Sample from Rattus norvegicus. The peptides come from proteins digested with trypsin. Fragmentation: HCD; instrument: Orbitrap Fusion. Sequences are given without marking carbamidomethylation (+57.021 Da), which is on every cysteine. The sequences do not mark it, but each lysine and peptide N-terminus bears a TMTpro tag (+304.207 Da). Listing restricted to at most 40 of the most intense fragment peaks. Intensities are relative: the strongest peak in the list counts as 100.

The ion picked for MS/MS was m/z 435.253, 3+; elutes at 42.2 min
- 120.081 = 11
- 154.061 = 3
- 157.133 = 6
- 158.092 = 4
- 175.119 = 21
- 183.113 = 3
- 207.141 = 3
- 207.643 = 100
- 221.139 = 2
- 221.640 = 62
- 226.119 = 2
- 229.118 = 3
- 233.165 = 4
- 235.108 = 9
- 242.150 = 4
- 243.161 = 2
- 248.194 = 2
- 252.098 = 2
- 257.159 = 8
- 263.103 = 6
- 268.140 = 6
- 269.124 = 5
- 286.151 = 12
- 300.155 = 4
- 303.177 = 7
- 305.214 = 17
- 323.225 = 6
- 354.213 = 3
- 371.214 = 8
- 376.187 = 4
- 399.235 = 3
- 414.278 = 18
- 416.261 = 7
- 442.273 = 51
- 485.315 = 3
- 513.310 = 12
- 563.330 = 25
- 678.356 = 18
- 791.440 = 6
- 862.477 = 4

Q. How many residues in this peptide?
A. It has 8 residues.

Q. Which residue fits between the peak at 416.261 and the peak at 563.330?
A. Observed difference: 147.069. Matching residue: phenylalanine (F). Residue mass: 147.068.

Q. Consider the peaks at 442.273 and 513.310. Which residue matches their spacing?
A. Measured gap 71.037 versus residue mass 71.037: a match to alanine (A).

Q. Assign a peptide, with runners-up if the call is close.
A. HALDFIQR
Confidence: 99%

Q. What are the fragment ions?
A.
221.64	b1 2+
442.27	b1
563.33	y4
175.12	y1
414.28	a1
678.36	y5
305.21	tag ion
286.15	y2-NH3
513.31	b2
120.08	immonium F
235.11	int(DF-CO)
257.16	b2 2+
371.21	b4 2+
416.26	y3
303.18	y2
263.10	int(DF)
791.44	y6
862.48	y7
376.19	int(LDF)
300.16	int(ALD)
158.09	y1-NH3
242.15	int(IQ)
399.24	y3-NH3
485.32	a2
229.12	int(LD)

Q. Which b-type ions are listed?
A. b1, b2 and b4.

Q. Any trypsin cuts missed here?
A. Count: 0.